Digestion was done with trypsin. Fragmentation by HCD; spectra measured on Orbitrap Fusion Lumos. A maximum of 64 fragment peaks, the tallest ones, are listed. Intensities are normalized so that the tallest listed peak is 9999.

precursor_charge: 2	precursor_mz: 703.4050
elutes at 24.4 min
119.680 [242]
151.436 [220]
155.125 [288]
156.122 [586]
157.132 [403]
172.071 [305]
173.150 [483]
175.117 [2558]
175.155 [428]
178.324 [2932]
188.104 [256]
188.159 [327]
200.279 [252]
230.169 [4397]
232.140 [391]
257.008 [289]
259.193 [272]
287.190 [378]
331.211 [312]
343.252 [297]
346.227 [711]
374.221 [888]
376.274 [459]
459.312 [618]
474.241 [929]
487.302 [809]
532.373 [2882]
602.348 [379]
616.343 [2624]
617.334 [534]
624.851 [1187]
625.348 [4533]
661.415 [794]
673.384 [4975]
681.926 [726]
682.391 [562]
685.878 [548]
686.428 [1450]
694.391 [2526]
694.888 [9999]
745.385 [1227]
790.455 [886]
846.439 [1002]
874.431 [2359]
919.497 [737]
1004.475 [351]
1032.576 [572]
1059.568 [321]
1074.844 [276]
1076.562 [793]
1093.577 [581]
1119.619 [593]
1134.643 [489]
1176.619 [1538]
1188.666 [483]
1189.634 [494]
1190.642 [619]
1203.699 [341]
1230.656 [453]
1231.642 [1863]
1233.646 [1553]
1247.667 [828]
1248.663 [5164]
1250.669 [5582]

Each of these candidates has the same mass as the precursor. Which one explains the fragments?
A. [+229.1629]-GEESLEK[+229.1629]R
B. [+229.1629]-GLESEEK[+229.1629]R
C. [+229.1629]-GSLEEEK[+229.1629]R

C

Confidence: 99%
Explained peaks: 175.117 y1, 532.373 y2, 661.415 y3, 790.455 y4, 919.497 y5, 1032.576 y6, 1119.619 y7, 287.190 b1, 374.221 b2, 487.302 b3, 616.343 b4, 745.385 b5, 874.431 b6, 259.193 a1, 346.227 a2, 459.312 a3, 846.439 a6, 694.391 precursor-H2O^2, 694.888 precursor-NH3^2, 230.169 tag ion